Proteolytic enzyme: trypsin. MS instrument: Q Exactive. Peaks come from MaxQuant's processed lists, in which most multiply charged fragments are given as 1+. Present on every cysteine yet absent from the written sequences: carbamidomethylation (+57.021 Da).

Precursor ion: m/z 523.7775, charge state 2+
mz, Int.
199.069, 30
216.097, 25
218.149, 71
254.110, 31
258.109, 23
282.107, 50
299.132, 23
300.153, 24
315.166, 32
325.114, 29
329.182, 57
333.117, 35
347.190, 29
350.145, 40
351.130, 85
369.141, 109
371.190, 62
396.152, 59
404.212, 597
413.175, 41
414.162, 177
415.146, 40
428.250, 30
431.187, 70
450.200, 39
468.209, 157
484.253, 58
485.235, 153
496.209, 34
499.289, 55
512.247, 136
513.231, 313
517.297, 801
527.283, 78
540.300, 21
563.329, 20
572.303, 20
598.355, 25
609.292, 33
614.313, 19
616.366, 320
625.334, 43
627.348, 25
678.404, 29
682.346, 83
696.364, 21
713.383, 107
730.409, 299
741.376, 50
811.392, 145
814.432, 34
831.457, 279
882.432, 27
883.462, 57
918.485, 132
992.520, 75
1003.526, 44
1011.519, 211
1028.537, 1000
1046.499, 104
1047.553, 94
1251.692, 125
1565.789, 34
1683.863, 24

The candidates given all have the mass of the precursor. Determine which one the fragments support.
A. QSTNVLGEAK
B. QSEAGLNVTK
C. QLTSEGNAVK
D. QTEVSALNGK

A fits best.

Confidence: secure, 99%
Fragment ions: b2-NH3 (199.069), b2 (216.097), y2 (218.149), int. GEA (258.109), b3-H2O (299.132), int. LGE (300.153), int. TNV (315.166), y3-H2O (329.182), y3 (347.190), int. LGEA (371.190), y4 (404.212), b4-H2O (413.175), b4-NH3 (414.162), int. TNVL (428.250), b4 (431.187), y5-H2O (499.289), b5-H2O (512.247), b5-NH3 (513.231), y5 (517.297), y6-H2O (598.355), y6 (616.366), b6-H2O (625.334), b7-H2O (682.346), y7-NH3 (713.383), y7 (730.409), b8-H2O (811.392), y8-NH3 (814.432), y8 (831.457), b9-H2O (882.432), y9 (918.485)